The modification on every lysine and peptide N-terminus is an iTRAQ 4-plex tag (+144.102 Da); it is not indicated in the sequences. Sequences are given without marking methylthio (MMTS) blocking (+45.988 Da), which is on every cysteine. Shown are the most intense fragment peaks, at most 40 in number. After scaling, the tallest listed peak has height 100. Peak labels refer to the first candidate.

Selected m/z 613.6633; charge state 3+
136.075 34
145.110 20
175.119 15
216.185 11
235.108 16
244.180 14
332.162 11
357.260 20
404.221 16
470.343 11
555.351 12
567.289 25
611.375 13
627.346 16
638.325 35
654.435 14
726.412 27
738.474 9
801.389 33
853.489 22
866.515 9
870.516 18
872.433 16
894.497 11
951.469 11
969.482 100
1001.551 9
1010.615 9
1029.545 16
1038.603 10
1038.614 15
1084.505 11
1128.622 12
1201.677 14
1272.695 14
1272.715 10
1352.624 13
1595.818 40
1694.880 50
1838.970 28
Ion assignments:
175.119: y1 +R
404.221: y4 +ASA
567.289: y5 +Y
638.325: y6 +A
801.389: y7 +Y
872.433: y8 +A
969.482: y9 +P
1084.505: y10 +D
1595.818: y14
244.180: b1 +V
357.260: b2 +L
470.343: b3 +I
870.516: b6 +ERD
1038.603: b8 +PA
1201.677: b9 +Y
1272.715: b10 +A
951.469: y9-18
1352.624: y12-17
738.474: b5-17
853.489: b6-17
216.185: a1
1010.615: a8
235.108: int. AY
332.162: int. PAY
136.075: imm. Y
145.110: intact tag
Assignment: VLIERDPAYAYASAR
Confidence in the match: near certain
Modifications: only the fixed ones
Share of listed intensity explained: 69%
Neutral mass: 1837.968 Da
Stretches of unproven order: E4-R5, A12-A14

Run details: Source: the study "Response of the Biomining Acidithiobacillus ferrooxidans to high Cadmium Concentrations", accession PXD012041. The biological material was derived from Acidithiobacillus ferrooxidans ATCC 53993. Conditions of this sample: strain: ATCC 53993; material: cells; itraq mix: control (114), adapted to 100 mM CdSO4 (115), 60 min shock in 75 mM CdSO4 (116). Proteolytic enzyme: trypsin. MS instrument: TripleTOF 5600.